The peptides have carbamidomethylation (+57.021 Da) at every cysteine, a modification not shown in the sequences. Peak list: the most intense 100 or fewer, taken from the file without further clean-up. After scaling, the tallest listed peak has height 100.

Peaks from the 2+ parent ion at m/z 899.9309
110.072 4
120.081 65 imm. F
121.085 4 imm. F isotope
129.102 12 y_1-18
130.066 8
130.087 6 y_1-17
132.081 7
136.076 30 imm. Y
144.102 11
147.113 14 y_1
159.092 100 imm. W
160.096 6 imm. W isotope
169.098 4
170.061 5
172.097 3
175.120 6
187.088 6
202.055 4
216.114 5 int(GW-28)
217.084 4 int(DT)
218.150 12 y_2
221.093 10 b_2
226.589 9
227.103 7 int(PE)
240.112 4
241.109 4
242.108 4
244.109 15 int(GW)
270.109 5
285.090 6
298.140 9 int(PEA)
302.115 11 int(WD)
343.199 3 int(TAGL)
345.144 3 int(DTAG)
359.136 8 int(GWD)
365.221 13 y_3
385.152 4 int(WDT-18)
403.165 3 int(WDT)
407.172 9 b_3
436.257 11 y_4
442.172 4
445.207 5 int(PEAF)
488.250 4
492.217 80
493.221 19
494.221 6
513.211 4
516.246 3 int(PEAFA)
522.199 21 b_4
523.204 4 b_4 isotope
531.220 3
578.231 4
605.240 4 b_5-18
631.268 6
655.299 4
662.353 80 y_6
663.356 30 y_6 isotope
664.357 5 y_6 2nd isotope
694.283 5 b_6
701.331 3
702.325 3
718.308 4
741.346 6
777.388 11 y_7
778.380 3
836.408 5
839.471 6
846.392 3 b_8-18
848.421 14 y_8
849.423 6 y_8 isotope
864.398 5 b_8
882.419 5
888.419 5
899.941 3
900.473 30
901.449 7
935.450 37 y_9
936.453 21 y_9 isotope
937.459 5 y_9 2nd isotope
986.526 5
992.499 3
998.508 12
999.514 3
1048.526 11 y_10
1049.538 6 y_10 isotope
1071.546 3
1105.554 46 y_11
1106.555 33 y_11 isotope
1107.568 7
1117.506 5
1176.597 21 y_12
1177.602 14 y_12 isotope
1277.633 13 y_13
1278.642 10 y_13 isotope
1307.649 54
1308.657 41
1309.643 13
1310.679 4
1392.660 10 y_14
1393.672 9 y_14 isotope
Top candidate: YGWDTAGLSADPEAFAK, probability 0.99
Modifications: none
Calculated mass: 1797.8210 Da
Intensity explained: 64%
Bonds covered: 14 of 16
Source protein: Chlorophyll a-b binding protein 3, chloroplastic (LHCB3, Q9S7M0)
Position in protein: 75-91
Neutral mass: 1797.847 Da

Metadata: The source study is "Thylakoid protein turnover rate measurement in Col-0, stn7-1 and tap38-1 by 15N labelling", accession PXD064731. Biological source: Arabidopsis thaliana. The study asks how state transitions affect thylakoid protein turnover in Arabidopsis. In vivo 15N labelling was used to measure turnover rates in wild type Col-0 and in stn7-1 and tap38-1 knockout mutants, which are locked in State I and State II respectively. Only two wild-type runs, at labelling time points T0 and T1, are present here. Experimental condition: strain: Col-0; genotype: wild type; treatment: 15N metabolic labelling. The proteins had been digested by trypsin. Run on Orbitrap Exploris 240, fragmented with HCD.